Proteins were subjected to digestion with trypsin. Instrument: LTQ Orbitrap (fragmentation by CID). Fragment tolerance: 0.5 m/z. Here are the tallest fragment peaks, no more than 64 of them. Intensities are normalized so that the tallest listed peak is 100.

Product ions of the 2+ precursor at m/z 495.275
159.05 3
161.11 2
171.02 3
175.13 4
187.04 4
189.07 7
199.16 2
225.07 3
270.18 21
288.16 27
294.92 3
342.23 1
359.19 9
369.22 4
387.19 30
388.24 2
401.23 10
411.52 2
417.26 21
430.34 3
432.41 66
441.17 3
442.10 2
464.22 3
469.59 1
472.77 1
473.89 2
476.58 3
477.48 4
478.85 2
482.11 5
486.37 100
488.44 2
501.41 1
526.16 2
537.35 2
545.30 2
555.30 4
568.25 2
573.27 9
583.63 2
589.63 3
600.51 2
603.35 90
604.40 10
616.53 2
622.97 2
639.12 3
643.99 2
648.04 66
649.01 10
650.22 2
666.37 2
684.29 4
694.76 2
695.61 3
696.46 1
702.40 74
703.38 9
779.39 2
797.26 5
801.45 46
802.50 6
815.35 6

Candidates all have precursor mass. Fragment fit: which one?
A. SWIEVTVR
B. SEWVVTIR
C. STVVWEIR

Pick C, STVVWEIR.

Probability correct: 99%
What each peak is:
- 159.05: immonium W
- 161.11: a(2)
- 171.02: b(2)-H2O
- 175.13: y(1)
- 189.07: b(2)
- 270.18: b(3)-H2O or y(2)-H2O
- 288.16: b(3) or y(2)
- 359.19: a(4)
- 369.22: b(4)-H2O
- 387.19: b(4)
- 388.24: b(4) 13C
- 401.23: y(6)(2+)
- 417.26: y(3)
- 486.37: precursor-H2O(2+)
- 555.30: b(5)-H2O
- 573.27: b(5)
- 603.35: y(4)
- 604.40: y(4) 13C
- 702.40: y(5)
- 703.38: y(5) 13C
- 801.45: y(6)
- 802.50: y(6) 13C
- 815.35: b(7)